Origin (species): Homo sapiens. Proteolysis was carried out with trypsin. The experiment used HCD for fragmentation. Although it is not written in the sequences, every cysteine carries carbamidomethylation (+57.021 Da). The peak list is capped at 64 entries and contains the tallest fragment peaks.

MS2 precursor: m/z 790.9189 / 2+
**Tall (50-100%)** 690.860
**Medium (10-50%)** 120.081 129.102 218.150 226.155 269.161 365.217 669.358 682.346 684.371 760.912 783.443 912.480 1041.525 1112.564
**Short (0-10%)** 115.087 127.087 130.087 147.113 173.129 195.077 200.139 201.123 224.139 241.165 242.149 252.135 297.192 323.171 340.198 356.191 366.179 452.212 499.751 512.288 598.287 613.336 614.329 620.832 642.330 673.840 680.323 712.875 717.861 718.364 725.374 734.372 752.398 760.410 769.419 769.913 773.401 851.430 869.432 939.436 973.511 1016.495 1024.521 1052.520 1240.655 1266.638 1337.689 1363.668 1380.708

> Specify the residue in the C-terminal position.
Lysine [K].

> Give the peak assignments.
mz,ion
147.11,y1 +K
218.15,y2 +A
365.22,y3 +F
512.29,y4 +F
613.34,y5 +T
684.37,y6 +A
783.44,y7 +V
912.48,y8 +E
1041.53,y9 +E
1112.56,y10 +A
1240.66,y11 +K
620.83,y11++
712.88,y13++ +SP
669.36,b6
682.35,b12++
717.86,b13++ +A
130.09,y1-NH3
200.14,y2-H2O
201.12,y2-NH3
323.17,b3-H2O
1052.52,b10-NH3
673.84,b12-NH3++
129.10,a1
226.16,int(PK)
297.19,int(PKA)
366.18,int(FFA)
120.08,imm F

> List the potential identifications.
[Carbamyl]-LSPKAEEVATFFAK
Confidence: confident

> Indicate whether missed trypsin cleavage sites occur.
1 missed, following K4.

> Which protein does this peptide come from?
DNA topoisomerase 1 (TOP1, P11387), residues 249 to 262.